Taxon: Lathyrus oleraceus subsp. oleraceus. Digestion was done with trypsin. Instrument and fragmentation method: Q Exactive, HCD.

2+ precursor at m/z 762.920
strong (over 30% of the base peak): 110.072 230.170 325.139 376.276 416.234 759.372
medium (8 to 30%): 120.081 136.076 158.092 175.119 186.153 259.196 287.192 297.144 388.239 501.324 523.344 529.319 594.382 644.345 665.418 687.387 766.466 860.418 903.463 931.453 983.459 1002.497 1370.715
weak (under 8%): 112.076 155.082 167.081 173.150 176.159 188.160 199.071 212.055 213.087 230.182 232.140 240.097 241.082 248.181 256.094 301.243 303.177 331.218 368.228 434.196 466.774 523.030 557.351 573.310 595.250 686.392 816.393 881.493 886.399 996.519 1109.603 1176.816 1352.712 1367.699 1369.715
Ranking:
* (+229.16)-GELDDTAAFK(+229.16)	0.99
Mods: a TMT 6/10/11-plex tag on the N-terminus and a TMT 6/10/11-plex tag on K10 | Chemical formula: C62[13C]8H111N13[15N]2O22 | Intensity explained: 59% | Stretches of unproven order: none
Fragment matches:
| m/z | ion |
|---|---|
| 120.081 | immonium F |
| 230.170 | cleaved tag |
| 259.196 | a1 |
| 287.192 | b1 |
| 376.276 | y1 |
| 388.239 | a2 |
| 416.234 | b2 |
| 501.324 | a3 |
| 523.344 | y2 |
| 529.319 | b3 |
| 594.382 | y3 |
| 644.345 | b4 |
| 665.418 | y4 |
| 759.372 | b5 |
| 766.466 | y5 |
| 860.418 | b6 |
| 881.493 | y6 |
| 903.463 | a7 |
| 931.453 | b7 |
| 996.519 | y7 |
| 1002.497 | b8 |
| 1109.603 | y8 |